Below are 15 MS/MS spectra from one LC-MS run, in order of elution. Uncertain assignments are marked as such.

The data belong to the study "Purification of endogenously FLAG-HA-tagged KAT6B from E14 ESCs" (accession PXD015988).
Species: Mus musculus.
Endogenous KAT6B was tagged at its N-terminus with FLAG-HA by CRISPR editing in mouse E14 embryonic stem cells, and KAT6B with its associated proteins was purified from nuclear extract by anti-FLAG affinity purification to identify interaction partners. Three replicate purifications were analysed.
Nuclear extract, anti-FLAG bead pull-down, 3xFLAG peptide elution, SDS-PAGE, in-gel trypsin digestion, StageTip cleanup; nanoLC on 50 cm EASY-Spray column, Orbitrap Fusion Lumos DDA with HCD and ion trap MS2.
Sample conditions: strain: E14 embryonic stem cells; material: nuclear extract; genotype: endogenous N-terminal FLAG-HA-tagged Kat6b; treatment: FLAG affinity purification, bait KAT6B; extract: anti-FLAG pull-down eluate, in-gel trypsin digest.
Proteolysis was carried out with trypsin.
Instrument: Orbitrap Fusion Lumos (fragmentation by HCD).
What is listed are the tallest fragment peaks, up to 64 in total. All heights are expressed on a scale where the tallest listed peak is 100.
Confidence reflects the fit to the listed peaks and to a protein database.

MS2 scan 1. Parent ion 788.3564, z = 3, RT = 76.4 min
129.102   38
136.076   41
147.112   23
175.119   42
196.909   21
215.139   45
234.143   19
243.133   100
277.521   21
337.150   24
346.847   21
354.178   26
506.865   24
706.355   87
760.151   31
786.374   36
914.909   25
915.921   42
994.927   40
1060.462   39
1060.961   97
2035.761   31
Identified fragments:
- 175.12: y1
- 215.14: a2
- 243.13: b2
- 706.36: y12(2+)
- 786.37: y13(2+)
- 994.93: y16(2+)
- 1060.46: y17(2+)
- 1060.96: y17(2+)+i
Likeliest peptide: LEMC[+57.0215]EQC[+57.0215]PSVLDRPDEVER via the M+1 peak
Confidence: fairly high
Close rivals: -
Matched intensity: 56% | Backbone bonds with an ion: 5 of 18 | Observed mass: 2362.047 Da (M+1 peak)

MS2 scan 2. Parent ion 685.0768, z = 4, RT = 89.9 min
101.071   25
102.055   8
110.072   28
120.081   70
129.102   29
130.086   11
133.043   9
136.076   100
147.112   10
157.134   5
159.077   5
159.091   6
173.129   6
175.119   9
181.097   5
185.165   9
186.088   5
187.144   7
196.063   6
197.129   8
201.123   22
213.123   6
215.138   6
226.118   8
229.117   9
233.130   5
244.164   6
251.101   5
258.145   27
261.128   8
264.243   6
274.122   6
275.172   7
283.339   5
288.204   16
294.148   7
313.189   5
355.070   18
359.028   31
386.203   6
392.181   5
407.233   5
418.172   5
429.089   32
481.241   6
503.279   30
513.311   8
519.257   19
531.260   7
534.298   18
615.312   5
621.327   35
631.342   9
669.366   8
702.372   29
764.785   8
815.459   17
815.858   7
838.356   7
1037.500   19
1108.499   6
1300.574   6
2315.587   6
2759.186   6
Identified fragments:
- 101.07: imm(Q)
- 102.06: imm(E)
- 120.08: imm(F)
- 129.10: y1-18
- 130.09: y1-17
- 133.04: imm(C(cam))
- 136.08: imm(Y)
- 147.11: y1
- 159.08: b2
- 258.15: b3
- 275.17: y2
- 313.19: int(QLA)
- 386.20: y3-18
- 418.17: b4
- 503.28: y4
- 531.26: b5
- 631.34: y5
- 702.37: y6
- 815.46: y7
- 838.36: b7
- 1108.50: b18-17(2+)
Likeliest peptide: TGVC[+57.0215]IC[+57.0215]FYQNKEEYQLAQVEQK via the M+2 peak
Confidence: fairly high
Close rivals: -
Matched intensity: 48% | Backbone bonds with an ion: 11 of 21 | Observed mass: 2736.278 Da (M+2 peak)

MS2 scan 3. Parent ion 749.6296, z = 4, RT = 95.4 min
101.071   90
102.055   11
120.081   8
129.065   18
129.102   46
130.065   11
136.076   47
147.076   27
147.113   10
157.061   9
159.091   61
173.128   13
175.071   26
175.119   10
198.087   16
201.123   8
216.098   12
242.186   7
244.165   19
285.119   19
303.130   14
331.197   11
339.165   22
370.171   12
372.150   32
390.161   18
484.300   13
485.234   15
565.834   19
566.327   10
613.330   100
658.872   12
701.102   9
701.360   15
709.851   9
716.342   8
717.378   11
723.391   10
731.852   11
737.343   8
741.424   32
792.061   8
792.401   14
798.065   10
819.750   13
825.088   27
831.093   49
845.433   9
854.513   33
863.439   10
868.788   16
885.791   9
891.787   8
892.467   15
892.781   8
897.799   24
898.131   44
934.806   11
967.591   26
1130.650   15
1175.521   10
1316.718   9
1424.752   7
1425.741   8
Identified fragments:
- 101.07: imm(Q)
- 129.10: y1-18
- 136.08: imm(Y)
- 147.11: y1
- 159.09: imm(W)
- 244.17: y2
- 331.20: y3
- 370.17: int(PGQS)
- 613.33: y6
- 741.42: y7
Likeliest peptide: VSITC[+57.0215]KASQDVSTTVAWYQQKPGQSPK via the M+1 peak
Confidence: low
Close rivals: -
Observed mass: 2994.489 Da (M+1 peak)

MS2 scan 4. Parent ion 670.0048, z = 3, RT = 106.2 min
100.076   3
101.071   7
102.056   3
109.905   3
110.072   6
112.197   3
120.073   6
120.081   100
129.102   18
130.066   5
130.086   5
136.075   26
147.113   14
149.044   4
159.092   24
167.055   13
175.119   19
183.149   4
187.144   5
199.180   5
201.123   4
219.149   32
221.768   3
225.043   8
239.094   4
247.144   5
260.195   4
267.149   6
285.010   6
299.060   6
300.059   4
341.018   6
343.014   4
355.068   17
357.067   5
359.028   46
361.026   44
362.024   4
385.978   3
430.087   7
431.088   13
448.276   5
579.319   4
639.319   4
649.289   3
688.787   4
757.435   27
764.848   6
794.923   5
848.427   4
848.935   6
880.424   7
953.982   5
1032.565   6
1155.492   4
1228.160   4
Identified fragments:
- 101.07: imm(Q)
- 110.07: imm(H)
- 120.08: imm(F)
- 175.12: y1
- 219.15: a2
- 247.14: b2
- 757.44: y6
- 880.42: y15(2+)
- 953.98: y16(2+)
- 1032.57: y8
Likeliest peptide: VFGDM[+15.9949]TGHLFQPC[+57.0215]LVLR via the M+2 peak
Confidence: low
Close rivals: -
Observed mass: 2006.993 Da (M+2 peak)

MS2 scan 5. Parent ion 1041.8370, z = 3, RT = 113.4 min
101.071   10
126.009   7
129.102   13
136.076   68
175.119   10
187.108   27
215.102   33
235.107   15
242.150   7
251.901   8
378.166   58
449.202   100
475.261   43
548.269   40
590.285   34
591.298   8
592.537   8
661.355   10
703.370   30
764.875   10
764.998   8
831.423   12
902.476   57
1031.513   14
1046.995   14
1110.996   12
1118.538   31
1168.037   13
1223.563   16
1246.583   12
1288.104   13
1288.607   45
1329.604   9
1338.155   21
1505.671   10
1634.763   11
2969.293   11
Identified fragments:
- 101.07: imm(Q)
- 136.08: imm(Y)
- 175.12: y1
- 187.11: a2
- 215.10: b2
- 235.11: int(YA)
- 242.15: int(LQ)
- 378.17: b3
- 449.20: b4
- 475.26: y4
- 548.27: b5
- 590.29: y5
- 661.36: b6
- 703.37: y6
- 831.42: y7
- 902.48: y8
- 1031.51: y9
- 1047.00: b18(2+)
- 1118.54: y10
- 1168.04: y20(2+)
- 1223.56: y21-17(2+)
- 1246.58: y11
- 1288.61: y22(2+)
- 1338.16: y23(2+)
Likeliest peptide: DVYAVLQLEAEEKEMQ[+0.9840]QSEAQIDTAQR
Confidence: low
Close rivals: DVYAVLQLEAEEKEMQQSEAQIDTAQR via the M+1 peak - very low; DVYAVLQ[+0.9840]LEAEEKEMQQSEAQIDTAQR - very low; DVYAVLQLEAEEKEMQQ[+0.9840]SEAQIDTAQR - very low
A deamidated peptide is hard to tell from a heavier isotope of the unmodified one.
Observed mass: 3122.489 Da

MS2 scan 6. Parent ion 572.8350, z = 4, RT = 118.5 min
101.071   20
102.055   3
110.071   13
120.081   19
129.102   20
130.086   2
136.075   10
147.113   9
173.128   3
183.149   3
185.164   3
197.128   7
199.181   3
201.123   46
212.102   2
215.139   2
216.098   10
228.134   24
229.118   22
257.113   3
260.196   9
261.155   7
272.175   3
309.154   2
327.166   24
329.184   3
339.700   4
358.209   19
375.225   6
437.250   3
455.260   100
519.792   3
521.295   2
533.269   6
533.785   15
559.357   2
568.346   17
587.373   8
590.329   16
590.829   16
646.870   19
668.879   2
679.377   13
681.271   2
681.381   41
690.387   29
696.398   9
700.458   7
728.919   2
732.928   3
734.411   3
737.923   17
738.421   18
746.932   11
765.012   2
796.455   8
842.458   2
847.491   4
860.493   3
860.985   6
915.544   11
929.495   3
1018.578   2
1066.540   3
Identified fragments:
- 101.07: imm(Q)
- 102.06: imm(E)
- 110.07: imm(H)
- 120.08: imm(F)
- 129.10: y1-18
- 130.09: y1-17
- 147.11: y1
- 173.13: int(LS-28)
- 197.13: int(PV)
- 201.12: int(LS)
- 212.10: int(PN)
- 228.13: y4(2+)
- 261.16: y2
- 309.15: int(PPN)
- 358.21: y3
- 437.25: y4-18
- 455.26: y4
- 533.27: b4
- 533.79: b9(2+)
- 568.35: y5
- 590.33: b10(2+)
- 590.83: b10(2+)+i
- 646.87: b11(2+)
- 679.38: y6-17
- 681.38: b12-18(2+)
- 690.39: b12(2+)
- 696.40: y6
- 737.92: b13-18(2+)
- 738.42: b13-17(2+)
- 746.93: b13(2+)
- 796.46: b14(2+)
- 860.49: b15(2+)
Likeliest peptide: KEQFPVLSHLLSIVQLPPNK via the M+1 peak
Confidence: high
Close rivals: -
Matched intensity: 76% | Backbone bonds with an ion: 12 of 19 | Observed mass: 2287.311 Da (M+1 peak)

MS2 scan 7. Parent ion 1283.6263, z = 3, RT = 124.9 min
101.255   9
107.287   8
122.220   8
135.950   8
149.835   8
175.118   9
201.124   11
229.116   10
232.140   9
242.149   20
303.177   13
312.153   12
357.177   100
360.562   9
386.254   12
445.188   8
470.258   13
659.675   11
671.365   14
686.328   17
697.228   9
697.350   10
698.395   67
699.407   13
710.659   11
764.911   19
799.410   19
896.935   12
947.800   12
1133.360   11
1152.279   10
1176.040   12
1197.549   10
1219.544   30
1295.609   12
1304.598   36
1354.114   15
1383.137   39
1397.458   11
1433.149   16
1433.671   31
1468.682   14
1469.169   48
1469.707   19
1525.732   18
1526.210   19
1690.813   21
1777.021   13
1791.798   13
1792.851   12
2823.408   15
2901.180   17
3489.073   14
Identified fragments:
- 175.12: y1
- 201.12: int(IS)
- 229.12: int(DI)
- 232.14: y2
- 242.15: b2
- 303.18: y3
- 357.18: b3
- 445.19: int(DISE)
- 470.26: b4
- 686.33: b6
- 698.40: y7
- 799.41: b7
- 896.94: y17(2+)
- 1354.11: b26(2+)
- 1383.14: y27(2+)
- 1433.67: y28(2+)
- 1469.17: y29(2+)
- 1525.73: y30(2+)
- 1792.85: y17
Likeliest peptide: LQDISELLATGVGLSDSEVEPDGEHN[+0.9840]TTELPQAVAGR
Confidence: low
Close rivals: -
Observed mass: 3847.857 Da

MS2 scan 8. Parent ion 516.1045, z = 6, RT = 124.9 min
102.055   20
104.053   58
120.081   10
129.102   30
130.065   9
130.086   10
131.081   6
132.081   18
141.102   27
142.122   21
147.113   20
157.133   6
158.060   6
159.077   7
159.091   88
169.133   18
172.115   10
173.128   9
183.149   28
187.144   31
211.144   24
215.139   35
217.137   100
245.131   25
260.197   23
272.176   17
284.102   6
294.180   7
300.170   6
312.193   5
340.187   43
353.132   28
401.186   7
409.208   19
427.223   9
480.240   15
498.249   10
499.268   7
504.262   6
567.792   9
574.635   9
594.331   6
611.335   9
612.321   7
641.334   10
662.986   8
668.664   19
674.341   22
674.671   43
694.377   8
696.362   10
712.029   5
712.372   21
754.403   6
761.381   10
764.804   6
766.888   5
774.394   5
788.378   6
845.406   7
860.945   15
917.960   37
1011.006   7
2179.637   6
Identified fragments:
- 102.06: imm(E)
- 104.05: imm(M)
- 129.10: y1-18
- 130.09: y1-17
- 147.11: y1
- 159.09: imm(W)
- 187.14: a2
- 215.14: b2
- 260.20: y2
- 294.18: b3-18
- 312.19: b3
- 340.19: int(PLE)
- 499.27: y8(2+)
- 504.26: y4
- 567.79: y9(2+)
- 611.34: int(PLESAL)
- 612.32: y15(3+)
- 641.33: y5
- 674.34: y16(3+)
- 674.67: y16(3+)+i
- 694.38: b7-18
- 696.36: y11(2+)
- 712.03: y17(3+)
- 754.40: y6
- 860.95: y14(2+)
- 917.96: y15(2+)
- 1011.01: y16(2+)
Likeliest peptide: ITPLESALMIWNSIEKEHDKLHDEIK via the M+2 peak
Confidence: high
Close rivals: -
Matched intensity: 51% | Backbone bonds with an ion: 14 of 25 | Observed mass: 3090.583 Da (M+2 peak)

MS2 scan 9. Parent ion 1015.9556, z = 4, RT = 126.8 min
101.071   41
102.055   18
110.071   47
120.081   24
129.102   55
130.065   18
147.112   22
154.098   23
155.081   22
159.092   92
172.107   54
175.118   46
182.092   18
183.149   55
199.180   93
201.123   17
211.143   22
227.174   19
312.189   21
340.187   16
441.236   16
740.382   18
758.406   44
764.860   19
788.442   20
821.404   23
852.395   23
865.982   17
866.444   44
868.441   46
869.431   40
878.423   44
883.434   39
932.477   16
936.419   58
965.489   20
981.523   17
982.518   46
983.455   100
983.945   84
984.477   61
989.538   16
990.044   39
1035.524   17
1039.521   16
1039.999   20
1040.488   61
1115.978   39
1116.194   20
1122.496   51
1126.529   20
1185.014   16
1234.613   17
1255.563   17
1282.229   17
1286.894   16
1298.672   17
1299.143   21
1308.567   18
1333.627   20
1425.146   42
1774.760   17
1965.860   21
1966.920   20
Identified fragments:
- 101.07: a1
- 102.06: imm(E)
- 159.09: imm(W)
- 172.11: a2
- 175.12: y1
- 182.09: b2-18
- 312.19: int(PLT)
- 821.40: y6
- 936.42: y7
- 983.46: y14(2+)
- 1122.50: y8
- 1185.01: y18(2+)
- 1286.89: y30(3+)
- 1308.57: y9
- 1965.86: y14
Likeliest peptide: QAPLTYEKEEEQDQGVSC[+57.0215]DKVEWWWDC[+57.0215]LEMLR via the M+3 peak
Confidence: medium
Close rivals: -
Observed mass: 4059.793 Da (M+3 peak)

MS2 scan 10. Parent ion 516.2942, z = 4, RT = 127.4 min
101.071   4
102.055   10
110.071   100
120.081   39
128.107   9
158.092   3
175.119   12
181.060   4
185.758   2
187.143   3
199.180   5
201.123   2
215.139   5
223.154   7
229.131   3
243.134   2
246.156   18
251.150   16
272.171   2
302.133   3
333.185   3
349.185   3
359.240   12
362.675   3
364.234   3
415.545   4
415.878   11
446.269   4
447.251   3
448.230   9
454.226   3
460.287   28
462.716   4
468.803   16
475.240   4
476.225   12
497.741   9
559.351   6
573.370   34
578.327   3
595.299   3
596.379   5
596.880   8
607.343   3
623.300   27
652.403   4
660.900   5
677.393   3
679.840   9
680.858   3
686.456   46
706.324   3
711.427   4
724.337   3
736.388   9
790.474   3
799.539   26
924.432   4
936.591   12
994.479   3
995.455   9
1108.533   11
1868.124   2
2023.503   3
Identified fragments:
- 101.07: a1
- 102.06: imm(E)
- 110.07: imm(H)
- 120.08: imm(F)
- 158.09: y1-17
- 175.12: y1
- 187.14: int(LT-28)
- 215.14: int(LT)
- 223.15: int(LH-28)
- 229.13: y2-17
- 246.16: y2
- 251.15: int(LH)
- 302.13: int(TEA)
- 359.24: y3
- 362.68: b6-17(2+)
- 364.23: int(LHL)
- 460.29: y4
- 462.72: b8-17(2+)
- 468.80: y8(2+)
- 475.24: b4-18
- 476.23: b4-17
- 497.74: b9-18(2+)
- 573.37: y5
- 596.38: y11(2+)
- 596.88: y11(2+)+i
- 623.30: b5-17
- 660.90: y12(2+)
- 679.84: b12-17(2+)
- 686.46: y6
- 711.43: y13(2+)
- 724.34: b6-17
- 736.39: b13-17(2+)
- 799.54: y7
- 936.59: y8
- 994.48: b9-18
- 995.46: b9-17
- 1108.53: b10-17
Likeliest peptide: QNLHFTEAALHLLLTLAR via the M+1 peak
Confidence: high
Close rivals: -
Matched intensity: 83% | Backbone bonds with an ion: 11 of 17 | Observed mass: 2061.148 Da (M+1 peak)

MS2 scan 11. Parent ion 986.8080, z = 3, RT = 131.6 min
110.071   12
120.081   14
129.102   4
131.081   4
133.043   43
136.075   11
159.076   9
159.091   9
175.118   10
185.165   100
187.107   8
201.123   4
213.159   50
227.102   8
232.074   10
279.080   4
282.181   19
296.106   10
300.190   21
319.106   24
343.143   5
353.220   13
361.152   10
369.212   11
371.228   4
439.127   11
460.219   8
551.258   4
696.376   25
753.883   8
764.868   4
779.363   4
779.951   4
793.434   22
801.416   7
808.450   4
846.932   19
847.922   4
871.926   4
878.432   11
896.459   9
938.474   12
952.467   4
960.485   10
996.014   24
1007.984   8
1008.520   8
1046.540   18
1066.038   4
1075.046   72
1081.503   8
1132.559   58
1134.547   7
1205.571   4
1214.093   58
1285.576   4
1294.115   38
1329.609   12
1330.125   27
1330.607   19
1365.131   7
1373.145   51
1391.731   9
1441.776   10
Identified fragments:
- 120.08: imm(F)
- 131.08: int(SA-28)
- 133.04: imm(C(cam))
- 136.08: imm(Y)
- 159.08: int(SA)
- 159.09: imm(W)
- 175.12: y1
- 185.17: a2
- 187.11: int(VS)
- 213.16: b2
- 227.10: int(EP)
- 232.07: int(AC[+57.0215])
- 282.18: b3-18
- 300.19: b3
- 319.11: int(SAC[+57.0215])
- 353.22: b4-18
- 371.23: b4
- 439.13: int(C[+57.0215]YD)
- 696.38: y5
- 753.88: y12(2+)
- 793.43: y6
- 846.93: y13(2+)
- 896.46: y14(2+)
- 960.49: y15(2+)
- 996.01: y16(2+)
- 1046.54: y17(2+)
- 1066.04: y18-18(2+)
- 1075.05: y18(2+)
- 1132.56: y19(2+)
- 1205.57: y20-17(2+)
- 1214.09: y20(2+)
- 1285.58: y21-17(2+)
- 1294.12: y21(2+)
- 1329.61: y22(2+)
- 1373.15: y23(2+)
- 1391.73: y11
Likeliest peptide: LVSAC[+57.0215]YDGTAQVWDALREEPLFNFR via the M+1 peak
Confidence: high
Close rivals: -
Matched intensity: 78% | Backbone bonds with an ion: 16 of 24 | Observed mass: 2957.402 Da (M+1 peak)

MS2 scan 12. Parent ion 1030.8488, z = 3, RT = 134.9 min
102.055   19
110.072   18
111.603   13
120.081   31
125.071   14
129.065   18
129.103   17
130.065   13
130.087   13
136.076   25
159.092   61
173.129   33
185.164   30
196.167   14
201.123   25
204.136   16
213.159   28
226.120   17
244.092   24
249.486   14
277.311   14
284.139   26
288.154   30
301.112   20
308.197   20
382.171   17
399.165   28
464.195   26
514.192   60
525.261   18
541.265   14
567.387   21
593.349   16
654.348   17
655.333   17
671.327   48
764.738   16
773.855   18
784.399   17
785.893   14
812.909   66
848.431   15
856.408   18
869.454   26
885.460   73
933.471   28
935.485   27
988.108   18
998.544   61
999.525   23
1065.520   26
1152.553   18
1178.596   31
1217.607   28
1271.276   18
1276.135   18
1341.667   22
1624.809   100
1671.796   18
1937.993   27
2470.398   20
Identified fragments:
- 102.06: imm(E)
- 110.07: imm(H)
- 129.10: y1-18
- 130.09: y1-17
- 159.09: imm(W)
- 173.13: a2
- 201.12: b2
- 288.15: b3
- 399.17: int(PWD)
- 514.19: int(PWDD)
- 671.33: y5
- 812.91: y13(2+)
- 869.45: y14(2+)
- 885.46: y7
- 998.54: y8
- 1341.67: y11
- 1624.81: y13
- 1937.99: y16
Likeliest peptide: SLSPGQ[+0.9840]ELGPSVAEIPWDDIITLC[+57.0215]INHK
Confidence: low
Close rivals: SLSPGQELGPSVAEIPWDDIITLC[+57.0215]INHK via the M+1 peak - very low
A deamidated peptide is hard to tell from a heavier isotope of the unmodified one.
Observed mass: 3089.525 Da

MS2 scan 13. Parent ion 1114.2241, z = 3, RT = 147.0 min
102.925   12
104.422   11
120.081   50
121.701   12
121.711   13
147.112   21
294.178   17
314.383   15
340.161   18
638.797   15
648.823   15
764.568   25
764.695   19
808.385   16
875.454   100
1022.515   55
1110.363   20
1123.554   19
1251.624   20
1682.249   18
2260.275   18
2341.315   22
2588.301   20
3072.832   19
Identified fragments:
- 120.08: imm(F)
- 147.11: y1
- 294.18: y2
- 340.16: int(PNQ)
- 875.45: y7
- 1022.52: y8
- 1251.62: y10
Likeliest peptide: SQTESVQHDYTLILSC[+57.0215]LIQTFPNQLEFK via the M+1 peak
Confidence: low
Close rivals: -
Observed mass: 3339.650 Da (M+1 peak)

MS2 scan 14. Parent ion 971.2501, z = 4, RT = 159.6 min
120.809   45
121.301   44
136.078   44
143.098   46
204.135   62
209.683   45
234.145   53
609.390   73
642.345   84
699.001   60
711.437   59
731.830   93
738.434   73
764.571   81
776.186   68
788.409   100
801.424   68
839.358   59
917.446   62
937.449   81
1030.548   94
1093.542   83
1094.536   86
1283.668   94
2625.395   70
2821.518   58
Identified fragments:
- 204.14: y2
- 609.39: b6
- 642.35: y12(2+)
- 788.41: y7
- 917.45: y8
- 1030.55: y9
- 1283.67: y12
Likeliest peptide: LLPAITLLEPVEGEAAEELSQC[+57.0215]FSPGVIEVEEVQGK via the M+1 peak
Confidence: low
Close rivals: -
Observed mass: 3880.971 Da (M+1 peak)

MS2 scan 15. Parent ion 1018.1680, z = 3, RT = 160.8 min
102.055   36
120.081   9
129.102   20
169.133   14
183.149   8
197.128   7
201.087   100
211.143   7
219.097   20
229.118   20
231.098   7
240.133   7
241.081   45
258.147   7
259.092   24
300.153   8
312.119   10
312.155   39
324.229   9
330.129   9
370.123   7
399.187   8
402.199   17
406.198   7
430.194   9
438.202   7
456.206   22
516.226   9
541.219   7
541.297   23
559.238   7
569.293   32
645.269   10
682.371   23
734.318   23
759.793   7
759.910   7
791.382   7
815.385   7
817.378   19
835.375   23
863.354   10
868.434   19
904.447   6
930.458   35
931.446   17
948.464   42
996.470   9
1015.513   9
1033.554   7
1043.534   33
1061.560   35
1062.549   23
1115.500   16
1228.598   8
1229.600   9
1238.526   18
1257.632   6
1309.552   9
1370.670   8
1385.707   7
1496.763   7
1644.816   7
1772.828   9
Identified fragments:
- 102.06: imm(E)
- 120.08: imm(F)
- 201.09: y2-18
- 219.10: y2
- 300.15: int(LAD)
- 312.16: int(PVD)
- 324.23: int(LIP)
- 330.13: y3-18
- 399.19: int(PVDS)
- 402.20: a5
- 406.20: int(EYL)
- 430.19: b5
- 456.21: int(PVDSG)
- 516.23: int(EKEE)
- 541.22: b6-18
- 559.24: b6
- 569.29: int(PVDSGI)
- 734.32: y6
- 817.38: b8-18
- 835.38: b8
- 863.35: y7
- 930.46: b9-18
- 948.46: b9
- 1033.55: a10
- 1043.53: b10-18
- 1061.56: b10
- 1238.53: y10
Likeliest peptide: GTDGVEYLLIPVDSGILADFLEKEEEEA via the M+1 peak
Confidence: fairly high
Close rivals: -
Matched intensity: 57% | Backbone bonds with an ion: 9 of 27 | Observed mass: 3051.482 Da (M+1 peak)